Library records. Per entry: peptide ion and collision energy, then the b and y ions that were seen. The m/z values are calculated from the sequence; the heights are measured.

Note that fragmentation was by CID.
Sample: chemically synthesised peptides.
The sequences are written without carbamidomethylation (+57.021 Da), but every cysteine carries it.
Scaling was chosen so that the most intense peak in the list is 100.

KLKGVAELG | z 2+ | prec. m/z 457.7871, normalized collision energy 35
189.1234 22 y2
242.1863 8 b2
299.2078 5 b6²⁺
318.1660 2 y3
363.7291 10 b7²⁺
370.2813 8 b3
389.2031 10 y4
420.2711 100 b8²⁺
427.3027 2 b4
526.3712 19 b5
545.2930 3 y6
597.4083 13 b6
673.3879 11 y7
726.4509 43 b7
786.4720 18 y8

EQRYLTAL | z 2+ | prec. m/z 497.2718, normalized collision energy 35
203.1390 28 y2
258.1085 2 b2
304.1867 14 y3
368.7213 1 y6²⁺
396.2060 5 b6²⁺
414.2096 100 b3
417.2708 18 y4
431.7245 63 b7²⁺
432.7505 3 y7²⁺
577.2729 3 b4
580.3341 3 y5
690.3569 12 b5
736.4352 7 y6
791.4046 19 b6
862.4418 15 b7

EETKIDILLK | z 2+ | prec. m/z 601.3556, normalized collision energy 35
259.0925 13 b2
260.1969 80 y2
301.1632 8 b5²⁺
357.7416 36 y6²⁺
360.1401 6 b3
373.2809 100 y3
415.2187 16 b7²⁺
421.7891 15 y7²⁺
471.7608 100 b8²⁺
486.3650 69 y4
488.2351 36 b4
528.3028 47 b9²⁺
536.8342 31 y9²⁺
601.3920 5 y5
714.4760 27 y6
716.3461 26 b6
829.4302 20 b7
842.5710 17 y7
942.5142 34 b8
943.6187 19 y8
1055.5983 25 b9
1072.6613 12 y9

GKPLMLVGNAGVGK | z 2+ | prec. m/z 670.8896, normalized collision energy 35
204.1343 6 y2
283.1765 2 b3
303.2027 4 y3
360.2242 7 y4
396.2605 6 b4
431.2613 7 y5
455.7626 21 b9²⁺
519.7919 1 b11²⁺
527.3010 20 b5
529.8050 3 y11²⁺
545.3042 18 y6
569.3260 5 b12²⁺
578.3314 96 y12²⁺
602.3256 98 y7
640.3851 30 b6
642.3788 8 y13²⁺
701.3940 68 y8
739.4535 50 b7
796.4750 16 b8
814.4781 63 y9
910.5179 4 b9
945.5186 47 y10
981.5550 7 b10
1038.5764 5 b11
1058.6027 8 y11
1137.6449 25 b12
1155.6554 100 y12
1194.6664 8 b13

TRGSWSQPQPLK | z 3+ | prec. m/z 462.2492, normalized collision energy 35
147.1128 3 y1
291.6841 31 y5²⁺
294.6481 4 b5²⁺
315.1775 1 b3
338.1641 9 b6²⁺
355.7134 5 y6²⁺
357.2496 10 y3
399.2294 7 y7²⁺
402.2096 78 b4
450.7198 33 b8²⁺
514.7490 14 b9²⁺
564.2958 2 y10²⁺
582.3610 100 y5
588.2889 9 b5
619.8174 41 b11²⁺
675.3209 5 b6
710.4196 5 y6
803.3795 12 b7

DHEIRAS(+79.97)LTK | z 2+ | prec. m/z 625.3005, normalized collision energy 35
248.1605 2 y2
253.0931 8 b2
361.2445 2 y3
382.1357 6 b3
495.2198 4 b4
499.2575 5 y8²⁺
501.7238 9 b8²⁺
528.2429 6 y4
552.2477 7 b9²⁺
567.7870 100 y9²⁺
599.2800 7 y5
651.3209 7 b5
722.3580 4 b6
755.3811 3 y6
868.4652 5 y7
997.5078 4 y8
1103.4882 2 b9

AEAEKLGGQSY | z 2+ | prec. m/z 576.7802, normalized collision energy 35
182.0812 7 y1
201.0870 31 b2
269.1132 26 y2
272.1241 11 b3
397.1718 3 y3
401.1667 21 b4
442.7273 3 b9²⁺
454.1932 9 y4
476.7404 31 y9²⁺
486.2433 28 b10²⁺
511.2147 16 y5
529.2617 12 b5
541.2617 4 y10²⁺
624.2988 27 y6
642.3457 26 b6
699.3672 24 b7
752.3937 34 y7
756.3887 6 b8
881.4363 25 y8
884.4472 38 b9
952.4734 100 y9
971.4792 14 b10

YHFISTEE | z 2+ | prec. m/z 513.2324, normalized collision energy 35
148.0604 11 y1
277.1030 13 y2
301.1295 7 b2
378.1507 14 y3
431.7007 6 y7²⁺
439.7058 14 b7²⁺
448.1979 10 b3
465.1827 40 y4
561.2820 53 b4
578.2668 4 y5
648.3140 17 b5
725.3352 5 y6
749.3617 21 b6
878.4043 100 b7

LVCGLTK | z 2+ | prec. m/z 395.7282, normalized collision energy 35
213.1598 23 b2
248.1605 1 y2
289.6520 2 y5²⁺
339.1862 2 y6²⁺
373.1904 6 b3
418.2660 6 y4
578.2966 100 y5
644.3436 1 b6
677.3651 6 y6

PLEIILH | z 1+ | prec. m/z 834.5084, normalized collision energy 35
269.1608 6 y2
340.1867 37 b3
382.2449 9 y3
453.2708 71 b4
495.3289 11 y4
566.3548 100 b5
624.3715 3 y5
679.4389 94 b6

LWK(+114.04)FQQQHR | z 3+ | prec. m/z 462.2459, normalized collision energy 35
156.5926 5 y2²⁺
175.1190 6 y1
271.6579 15 b3²⁺
284.6512 3 y4²⁺
300.1707 21 b2
312.1779 13 y2
345.1921 5 b4²⁺
348.6805 6 y5²⁺
409.2214 9 b5²⁺
422.2146 19 y6²⁺
440.2365 22 y3
473.2507 2 b6²⁺
537.2800 3 b7²⁺
542.3085 11 b3
543.2836 100 y7²⁺
568.2950 17 y4
605.8094 4 b8²⁺
636.3232 58 y8²⁺
689.3770 6 b4
696.3536 29 y5
817.4355 3 b5
843.4220 2 y6

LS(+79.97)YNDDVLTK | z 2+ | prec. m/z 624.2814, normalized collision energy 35
460.3130 1 y4
575.3399 100 y5
690.3668 1 y6
804.4098 1 y7